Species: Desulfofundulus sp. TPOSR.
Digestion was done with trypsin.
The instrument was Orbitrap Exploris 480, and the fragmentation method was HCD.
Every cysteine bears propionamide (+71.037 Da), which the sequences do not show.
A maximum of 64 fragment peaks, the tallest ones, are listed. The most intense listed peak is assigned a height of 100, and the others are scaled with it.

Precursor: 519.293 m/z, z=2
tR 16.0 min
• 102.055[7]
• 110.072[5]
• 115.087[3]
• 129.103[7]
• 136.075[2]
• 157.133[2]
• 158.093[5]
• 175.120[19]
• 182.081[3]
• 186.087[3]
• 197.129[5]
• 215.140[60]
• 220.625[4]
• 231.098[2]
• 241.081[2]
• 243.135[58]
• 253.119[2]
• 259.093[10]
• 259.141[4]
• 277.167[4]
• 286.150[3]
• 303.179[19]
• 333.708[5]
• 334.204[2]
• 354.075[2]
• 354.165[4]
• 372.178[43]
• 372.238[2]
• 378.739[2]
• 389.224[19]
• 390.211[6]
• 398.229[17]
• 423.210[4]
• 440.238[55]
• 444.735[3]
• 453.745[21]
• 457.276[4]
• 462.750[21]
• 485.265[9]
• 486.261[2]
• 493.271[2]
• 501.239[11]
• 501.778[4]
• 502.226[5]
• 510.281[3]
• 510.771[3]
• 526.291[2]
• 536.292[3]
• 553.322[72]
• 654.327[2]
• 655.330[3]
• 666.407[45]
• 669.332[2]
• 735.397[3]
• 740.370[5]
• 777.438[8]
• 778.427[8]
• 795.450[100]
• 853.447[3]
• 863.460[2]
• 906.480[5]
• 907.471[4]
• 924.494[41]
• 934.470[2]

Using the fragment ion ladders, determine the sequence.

For precursor m/z 519.293 and charge 2+: neutral mass 1036.571 Da.

y series (read from the C-terminus; start 19.018, water plus a proton):
y1 175.120: +156.102 = R
y2 303.179: +128.059 = Q
y3 440.238: +137.059 = H
y4 553.322: +113.084 = L/I
y5 666.407: +113.085 = L/I
y6 795.450: +129.043 = E
y7 924.494: +129.044 = E
Interval from the last y ion to the full peptide (MH+): 113.08 = L/I

Series: b; read from: N-terminus; start: a proton (1.007):
b2 243.135: +242.128 = perhaps E + L/I, or K + N (order unknown)
b3 372.178: +129.043 = E
b4 485.265: +113.087 = L/I
b? 863.460: +378.195 = an unread stretch
Remainder from the last b ion to MH+ minus water: 156.11 = R

The spectrum matches LEEILHQR, whose calculated mass is 1036.567 Da. Note that the steps do not separate L from I.

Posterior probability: 99%
Peaks accounted for:
175.12 → y1 +R
303.18 → y2 +Q
440.24 → y3 +H
553.32 → y4 +L
277.17 → y4^2+
666.41 → y5 +I
333.71 → y5^2+
795.45 → y6 +E
398.23 → y6^2+
924.49 → y7 +E
462.75 → y7^2+
243.14 → b2 +LE
372.18 → b3 +E
485.27 → b4 +I
863.46 → b7 +LHQ
158.09 → y1-17
286.15 → y2-17
423.21 → y3-17
536.29 → y4-17
777.44 → y6-18
778.43 → y6-17
389.22 → y6-18^2+
906.48 → y7-18
907.47 → y7-17
453.75 → y7-18^2+
354.17 → b3-18
215.14 → a2
231.10 → int(EE-28)
241.08 → int(EE-18)
259.09 → int(EE)
102.06 → E immonium
110.07 → H immonium